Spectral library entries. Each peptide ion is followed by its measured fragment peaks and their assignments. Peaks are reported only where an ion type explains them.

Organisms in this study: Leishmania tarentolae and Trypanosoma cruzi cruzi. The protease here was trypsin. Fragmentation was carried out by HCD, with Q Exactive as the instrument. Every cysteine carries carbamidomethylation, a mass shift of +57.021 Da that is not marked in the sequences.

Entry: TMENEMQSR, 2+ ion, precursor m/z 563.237
1. 84.045 | 9 <immonium E-18>
2. 87.056 | 2 <immonium N>
3. 101.071 | 8 <immonium Q>
4. 102.055 | 7 <immonium E>
5. 104.053 | 18 <immonium M>
6. 112.088 | 2 <immonium R-17>
7. 175.119 | 8 <y1>
8. 205.101 | 100 <a2>
9. 215.085 | 2 <b2-18>
10. 216.098 | 2 <internal QS>
11. 226.082 | 4 <internal EN-18>
12. 233.096 | 37 <b2>
13. 244.092 | 4 <internal EN>
14. 261.090 | 5 <internal ME>
15. 262.151 | 12 <y2>
16. 355.125 | 4 <internal ENE-18>
17. 362.138 | 4 <b3>
18. 373.139 | 2 <internal ENE>
19. 373.184 | 3 <y3-17>
20. 375.133 | 2 <internal MEN>
21. 390.209 | 10 <y3>
22. 521.250 | 22 <y4>
23. 650.294 | 11 <y5>
24. 747.307 | 3 <y6-17>
25. 764.337 | 35 <y6>
26. 875.372 | 9 <y7-18>
27. 876.359 | 9 <y7-17>
28. 893.379 | 60 <y7>
29. 1024.412 | 3 <y8>
P(correct): 0.99